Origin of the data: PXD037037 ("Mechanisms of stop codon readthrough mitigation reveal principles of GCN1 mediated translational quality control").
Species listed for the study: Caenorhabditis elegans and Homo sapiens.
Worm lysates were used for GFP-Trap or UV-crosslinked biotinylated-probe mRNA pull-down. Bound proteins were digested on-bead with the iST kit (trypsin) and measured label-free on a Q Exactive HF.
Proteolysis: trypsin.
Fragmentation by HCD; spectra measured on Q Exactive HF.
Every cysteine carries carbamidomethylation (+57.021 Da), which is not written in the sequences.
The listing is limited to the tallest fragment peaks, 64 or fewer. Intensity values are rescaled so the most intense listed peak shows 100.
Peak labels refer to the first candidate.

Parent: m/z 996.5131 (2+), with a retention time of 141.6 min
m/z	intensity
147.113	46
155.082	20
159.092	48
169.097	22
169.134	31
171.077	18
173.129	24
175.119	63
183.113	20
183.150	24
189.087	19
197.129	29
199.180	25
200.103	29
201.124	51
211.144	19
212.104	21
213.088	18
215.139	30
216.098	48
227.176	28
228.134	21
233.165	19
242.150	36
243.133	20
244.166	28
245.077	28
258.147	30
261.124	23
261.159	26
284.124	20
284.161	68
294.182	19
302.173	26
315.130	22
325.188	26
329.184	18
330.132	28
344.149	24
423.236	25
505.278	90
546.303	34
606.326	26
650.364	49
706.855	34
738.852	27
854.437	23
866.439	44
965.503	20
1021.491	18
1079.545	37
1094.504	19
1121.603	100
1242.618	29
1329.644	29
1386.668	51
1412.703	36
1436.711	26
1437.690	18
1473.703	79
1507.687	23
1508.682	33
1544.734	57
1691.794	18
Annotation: 1121.603 is y10; 505.278 is y4; 147.113 is y1; 200.103 is b2; 606.326 is y5; 854.437 is y7; 315.130 is b3; 294.182 is y2
Interpretation: AQDEVTNLPGLTFTPNFK (0.90)
PTMs: none
Elemental formula: C90H138N22O29
Explained intensity: 17%
Bonds covered: 8 of 17
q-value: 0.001
Source protein: Carboxypeptidase (ctsa-2, Q94269)
Species: Caenorhabditis elegans